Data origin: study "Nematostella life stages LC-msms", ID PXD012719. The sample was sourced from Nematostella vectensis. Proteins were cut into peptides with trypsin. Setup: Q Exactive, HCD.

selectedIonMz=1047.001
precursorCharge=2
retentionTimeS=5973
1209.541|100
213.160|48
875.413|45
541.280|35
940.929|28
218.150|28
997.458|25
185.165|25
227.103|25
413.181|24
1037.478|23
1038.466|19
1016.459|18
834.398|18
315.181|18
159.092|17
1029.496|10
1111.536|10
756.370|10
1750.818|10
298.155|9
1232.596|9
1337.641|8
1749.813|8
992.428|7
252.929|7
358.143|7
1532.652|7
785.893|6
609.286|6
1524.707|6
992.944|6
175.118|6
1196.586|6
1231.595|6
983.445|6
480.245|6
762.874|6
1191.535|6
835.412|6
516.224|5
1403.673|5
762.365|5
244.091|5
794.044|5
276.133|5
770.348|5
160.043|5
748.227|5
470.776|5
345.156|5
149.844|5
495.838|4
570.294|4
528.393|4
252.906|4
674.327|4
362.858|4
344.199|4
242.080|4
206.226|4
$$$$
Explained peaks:
ion	m/z
y2 +AK	218.150
y4 +FD	480.245
y5 +E	609.286
y8 +GPA	834.398
y9 +Y	997.458
y11 +PD	1209.541
y12 +K	1337.641
y13++ +W	762.365
y15 +PE	1749.813
y15++	875.413
y16++ +M	940.929
b2 +IV	213.160
b3 +M	344.199
b5 +PE	570.294
b6 +W	756.370
y11-H2O	1191.535
a2	185.165
internal-PE	227.103
internal-WK	315.181
internal-MPE	358.143
internal-PEW	413.181
internal-PEWK	541.280
immonium W	159.092
y15 isotope	1750.818
Suggested sequence: IVMPEWKPDYGPAEFDAK (confidence 90%)
Modified residues: none
Calculated mass: 2091.9976 Da
Bond coverage: 10 of 17
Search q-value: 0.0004
Protein's organism: Nematostella vectensis
Neutral mass: 2091.987 Da